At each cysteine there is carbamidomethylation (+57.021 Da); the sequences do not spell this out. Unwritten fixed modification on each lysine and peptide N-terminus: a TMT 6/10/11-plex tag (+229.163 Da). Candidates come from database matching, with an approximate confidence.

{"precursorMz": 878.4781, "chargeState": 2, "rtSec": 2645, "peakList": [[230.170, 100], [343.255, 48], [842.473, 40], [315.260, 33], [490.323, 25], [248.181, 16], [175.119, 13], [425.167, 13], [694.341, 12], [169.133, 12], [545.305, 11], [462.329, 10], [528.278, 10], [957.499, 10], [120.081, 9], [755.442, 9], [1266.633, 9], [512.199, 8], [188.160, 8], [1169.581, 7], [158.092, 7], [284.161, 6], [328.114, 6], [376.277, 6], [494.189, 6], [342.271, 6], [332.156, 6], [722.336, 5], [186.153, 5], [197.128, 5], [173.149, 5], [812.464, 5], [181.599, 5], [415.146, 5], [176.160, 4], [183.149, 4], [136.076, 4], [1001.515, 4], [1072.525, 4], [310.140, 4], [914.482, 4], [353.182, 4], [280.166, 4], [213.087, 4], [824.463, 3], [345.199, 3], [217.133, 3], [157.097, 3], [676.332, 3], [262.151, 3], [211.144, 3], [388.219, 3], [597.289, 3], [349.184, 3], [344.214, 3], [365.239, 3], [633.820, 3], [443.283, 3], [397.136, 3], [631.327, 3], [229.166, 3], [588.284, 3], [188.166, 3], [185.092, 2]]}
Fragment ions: 120.081 (imm. F) | 157.097 (SP-CO internal) | 158.092 (y1-NH3) | 169.133 (PV-CO internal) | 175.119 (y1) | 183.149 (PL-CO internal) | 185.092 (SP internal) | 197.128 (PV internal) | 211.144 (PL internal) | 213.087 (PD internal) | 230.170 (tag ion) | 262.151 (y2) | 284.161 (PVS internal) | 310.140 (PPD internal) | 315.260 (a1) | 328.114 (PDD internal) | 332.156 (y3-NH3) | 343.255 (b1) | 349.184 (y3) | 415.146 (PDDS internal) | 425.167 (PPDD internal) | 462.329 (a2) | 490.323 (b2) | 512.199 (PPDDS internal) | 528.278 (y5-NH3) | 545.305 (y5) | 633.820 (y12^2+) | 755.442 (y7) | 824.463 (y8-H2O) | 842.473 (y8) | 914.482 (b6) | 957.499 (y9) | 1001.515 (b7) | 1072.525 (y10) | 1169.581 (y11) | 1266.633 (y12)
Top hit: LFPPDDSPLPVSSR (confidence 0.99)
Share of listed intensity explained: 77% | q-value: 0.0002 | From protein: Serine and arginine rich splicing factor 11 (Srsf11, A0ABK0LAC0) | Protein's organism: Rattus norvegicus | Observed mass: 1754.942 Da | Order not shown by the fragments: P8-L9, P10-V11

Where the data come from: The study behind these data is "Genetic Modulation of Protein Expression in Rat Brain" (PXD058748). This sample is of Rattus norvegicus origin. Experimental condition: material: whole brain. Protease: trypsin. Peptides were fragmented with HCD and the spectra were recorded on Orbitrap Fusion.